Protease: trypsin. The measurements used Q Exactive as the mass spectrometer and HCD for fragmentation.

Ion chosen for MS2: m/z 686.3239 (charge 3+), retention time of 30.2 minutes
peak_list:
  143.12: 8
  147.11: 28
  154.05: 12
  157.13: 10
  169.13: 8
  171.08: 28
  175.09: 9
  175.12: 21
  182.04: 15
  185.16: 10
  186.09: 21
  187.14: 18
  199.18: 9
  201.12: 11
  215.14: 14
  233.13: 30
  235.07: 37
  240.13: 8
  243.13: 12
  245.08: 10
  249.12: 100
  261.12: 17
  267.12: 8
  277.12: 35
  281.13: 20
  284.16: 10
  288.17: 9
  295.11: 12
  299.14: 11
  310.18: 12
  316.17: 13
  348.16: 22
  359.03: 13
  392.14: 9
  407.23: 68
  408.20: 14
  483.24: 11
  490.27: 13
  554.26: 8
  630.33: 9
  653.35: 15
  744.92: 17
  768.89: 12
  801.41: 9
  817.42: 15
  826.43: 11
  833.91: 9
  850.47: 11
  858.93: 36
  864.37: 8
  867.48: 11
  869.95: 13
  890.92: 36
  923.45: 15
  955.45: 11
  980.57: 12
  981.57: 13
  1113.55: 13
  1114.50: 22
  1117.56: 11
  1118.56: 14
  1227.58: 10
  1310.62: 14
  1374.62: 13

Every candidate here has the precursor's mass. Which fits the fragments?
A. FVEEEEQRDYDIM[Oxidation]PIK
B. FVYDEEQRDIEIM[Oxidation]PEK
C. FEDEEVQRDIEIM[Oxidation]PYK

Candidate C, FEDEEVQRDIEIM[Oxidation]PYK. b and y ion matches: 2 for A, 2 for B and 9 for C.

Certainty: secure, 99%
Ions assigned: {"y1": 147.11, "y2": 310.18, "y3": 407.23, "y4": 554.26, "y12^2": 768.89, "y14^2": 890.92, "y15^2": 955.45, "b2": 277.12, "b3": 392.14, "y4-CH4SO": 490.27, "y14-CH4SO^2": 858.93, "y15-CH4SO^2": 923.45, "a2": 249.12}